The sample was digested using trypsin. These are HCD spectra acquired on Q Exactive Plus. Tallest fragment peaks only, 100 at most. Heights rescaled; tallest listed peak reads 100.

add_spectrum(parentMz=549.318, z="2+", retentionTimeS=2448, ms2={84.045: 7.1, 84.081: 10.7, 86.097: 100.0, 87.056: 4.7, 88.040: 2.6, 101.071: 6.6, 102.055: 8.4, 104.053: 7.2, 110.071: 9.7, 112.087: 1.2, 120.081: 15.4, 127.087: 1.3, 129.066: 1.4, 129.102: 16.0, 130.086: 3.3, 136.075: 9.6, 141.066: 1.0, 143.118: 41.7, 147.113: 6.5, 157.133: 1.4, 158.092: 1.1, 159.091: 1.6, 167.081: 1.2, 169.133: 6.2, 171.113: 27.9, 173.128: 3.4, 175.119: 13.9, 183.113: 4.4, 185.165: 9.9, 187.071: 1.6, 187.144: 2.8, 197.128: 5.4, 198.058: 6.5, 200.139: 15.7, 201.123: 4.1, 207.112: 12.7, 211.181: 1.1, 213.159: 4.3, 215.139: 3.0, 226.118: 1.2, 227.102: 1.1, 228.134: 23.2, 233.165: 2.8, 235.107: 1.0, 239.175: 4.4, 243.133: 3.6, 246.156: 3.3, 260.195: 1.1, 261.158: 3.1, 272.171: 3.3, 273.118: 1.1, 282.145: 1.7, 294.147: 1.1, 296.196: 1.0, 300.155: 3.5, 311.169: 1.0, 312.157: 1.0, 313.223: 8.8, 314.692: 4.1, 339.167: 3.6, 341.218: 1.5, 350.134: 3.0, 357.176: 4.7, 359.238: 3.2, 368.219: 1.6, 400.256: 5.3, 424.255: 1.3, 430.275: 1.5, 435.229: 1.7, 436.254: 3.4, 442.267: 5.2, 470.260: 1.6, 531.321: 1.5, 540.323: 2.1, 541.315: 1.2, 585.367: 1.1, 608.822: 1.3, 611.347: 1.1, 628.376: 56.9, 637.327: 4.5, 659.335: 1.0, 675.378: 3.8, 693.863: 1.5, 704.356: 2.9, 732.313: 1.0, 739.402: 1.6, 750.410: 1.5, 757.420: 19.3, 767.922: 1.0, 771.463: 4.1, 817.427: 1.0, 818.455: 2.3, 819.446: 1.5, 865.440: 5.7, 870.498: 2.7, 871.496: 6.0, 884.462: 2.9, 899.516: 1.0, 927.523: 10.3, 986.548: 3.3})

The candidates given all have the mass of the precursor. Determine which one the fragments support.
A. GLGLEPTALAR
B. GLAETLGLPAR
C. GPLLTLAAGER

GLGLEPTALAR, labeled A. The matched b and y ions number 15 for A, 4 for B and 1 for C.

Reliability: 0.99
What each peak is:
immonium E-H2O 84.045
immonium L/I 86.097
immonium E 102.055
immonium R-NH3 112.087
a_2 143.118
y_1-NH3 158.092
b_2 171.113
y_1 175.119
a_3 200.139
int LE-CO 215.139
int EP 227.102
b_3 228.134
int LE 243.133
y_2 246.156
int GLE-H2O 282.145
int GLE 300.155
a_4 313.223
y_6 2+ 314.692
b_4 341.218
y_3 359.238
y_4 430.275
a_5 442.267
b_5 470.260
y_5 531.321
y_6-NH3 611.347
y_6 628.376
b_8 739.402
y_7 757.420
y_8 870.498
y_9 927.523